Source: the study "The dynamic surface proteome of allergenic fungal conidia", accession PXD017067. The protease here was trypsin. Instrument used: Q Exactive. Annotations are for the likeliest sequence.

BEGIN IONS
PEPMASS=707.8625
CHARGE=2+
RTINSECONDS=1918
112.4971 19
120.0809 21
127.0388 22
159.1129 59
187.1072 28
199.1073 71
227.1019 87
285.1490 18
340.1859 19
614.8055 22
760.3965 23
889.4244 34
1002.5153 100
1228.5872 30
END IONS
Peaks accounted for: 159.11 (a2), 187.11 (b2), 199.11 (int(PE-CO)), 227.10 (int(PE)), 340.19 (int(PEI)), 614.81 (y10++), 760.40 (y6), 889.42 (y7), 1002.52 (y8), 1228.59 (y10)
Proposed sequence: SVPEIEQLQSER
Posterior probability: 0.90
Not ruled out: nothing close
Modifications: none | Mass error: +0.3 ppm | Matched intensity: 86% | Protein: Translation machinery-associated protein (AFUA_3G09040, Q4WXC7)